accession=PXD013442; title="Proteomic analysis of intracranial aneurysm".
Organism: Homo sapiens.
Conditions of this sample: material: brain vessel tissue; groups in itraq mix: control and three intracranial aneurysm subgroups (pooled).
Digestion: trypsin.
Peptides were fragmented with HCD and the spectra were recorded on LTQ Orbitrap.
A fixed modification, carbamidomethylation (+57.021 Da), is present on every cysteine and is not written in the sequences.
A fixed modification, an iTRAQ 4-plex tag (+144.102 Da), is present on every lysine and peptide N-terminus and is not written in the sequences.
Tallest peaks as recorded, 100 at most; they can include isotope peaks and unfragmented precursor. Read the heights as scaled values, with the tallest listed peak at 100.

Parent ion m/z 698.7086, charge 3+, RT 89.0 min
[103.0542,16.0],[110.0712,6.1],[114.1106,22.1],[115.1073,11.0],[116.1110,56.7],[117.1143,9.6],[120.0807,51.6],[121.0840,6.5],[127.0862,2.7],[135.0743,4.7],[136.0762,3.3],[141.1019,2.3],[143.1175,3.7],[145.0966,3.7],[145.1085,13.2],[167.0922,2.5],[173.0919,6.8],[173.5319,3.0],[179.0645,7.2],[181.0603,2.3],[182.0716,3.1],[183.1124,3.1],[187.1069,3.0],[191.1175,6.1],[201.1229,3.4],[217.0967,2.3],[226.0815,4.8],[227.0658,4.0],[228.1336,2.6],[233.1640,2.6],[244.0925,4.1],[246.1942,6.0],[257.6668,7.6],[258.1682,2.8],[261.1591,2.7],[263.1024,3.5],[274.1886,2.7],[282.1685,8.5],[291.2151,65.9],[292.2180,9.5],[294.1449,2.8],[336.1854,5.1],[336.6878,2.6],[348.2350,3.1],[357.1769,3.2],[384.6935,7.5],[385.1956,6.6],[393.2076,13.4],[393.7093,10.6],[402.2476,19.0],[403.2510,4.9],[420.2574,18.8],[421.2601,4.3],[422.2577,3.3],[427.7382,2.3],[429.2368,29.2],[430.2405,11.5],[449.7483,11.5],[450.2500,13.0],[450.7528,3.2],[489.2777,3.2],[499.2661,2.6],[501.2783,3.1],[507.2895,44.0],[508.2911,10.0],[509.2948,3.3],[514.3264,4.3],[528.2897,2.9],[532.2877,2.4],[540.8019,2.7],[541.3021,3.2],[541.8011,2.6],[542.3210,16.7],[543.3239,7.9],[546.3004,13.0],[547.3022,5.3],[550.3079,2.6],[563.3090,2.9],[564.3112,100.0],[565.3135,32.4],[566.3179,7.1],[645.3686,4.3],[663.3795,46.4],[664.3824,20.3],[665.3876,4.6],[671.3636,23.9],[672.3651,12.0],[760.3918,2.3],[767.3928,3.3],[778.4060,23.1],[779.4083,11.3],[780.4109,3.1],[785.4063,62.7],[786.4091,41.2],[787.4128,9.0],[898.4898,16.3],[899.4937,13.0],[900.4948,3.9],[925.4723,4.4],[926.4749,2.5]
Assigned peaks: imm. H 110.0712, reporter 114.1106, reporter 115.1073, reporter 116.1110, reporter 117.1143, imm. F 120.0807, imm. F+i 121.0840, int(TA-CO) 145.0966, whole tag 145.1085, int(TA) 173.0919, int(VT-H2O) 183.1124, int(VT) 201.1229, int(EN-H2O) 226.0815, int(NL) 228.1336, int(FL-CO) 233.1640, int(EN) 244.0925, int(FL) 261.1591, int(FD) 263.1024, y1-NH3 274.1886, b1 282.1685, y1 291.2151, y1+i 292.2180, b4^2 336.1854, b4^2+i 336.6878, int(LEN) 357.1769, b5-NH3^2 384.6935, b5-NH3^2+i 385.1956, b5^2 393.2076, b5^2+i 393.7093, y2-H2O 402.2476, y2-H2O+i 403.2510, y2 420.2574, y2+i 421.2601, b2 429.2368, b2+i 430.2405, b6^2 449.7483, b6^2+i 450.2500, b6^2+2i 450.7528, y3-H2O 489.2777, y3 507.2895, y3+i 508.2911, y3+2i 509.2948, a3 514.3264, b8-H2O^2 540.8019, b8-H2O^2+i 541.3021, b8-H2O^2+2i 541.8011, b3 542.3210, b3+i 543.3239, y4-H2O 546.3004, y4-H2O+i 547.3022, y4 564.3112, y4+i 565.3135, y4+2i 566.3179, y5-H2O 645.3686, y5 663.3795, y5+i 664.3824, y5+2i 665.3876, b4 671.3636, b4+i 672.3651, y6-H2O 760.3918, b5-H2O 767.3928, y6 778.4060, y6+i 779.4083, y6+2i 780.4109, b5 785.4063, b5+i 786.4091, b5+2i 787.4128, b6 898.4898, b6+i 899.4937, b6+2i 900.4948, y7 925.4723, y7+i 926.4749
Possible identities:
- HFLENLVTAFDVGSEK (99%)
Theoretical neutral mass: 2093.1037 Da | Matched intensity: 90% | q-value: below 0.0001 | Organism: Homo sapiens | Order taken from the database: V7-A9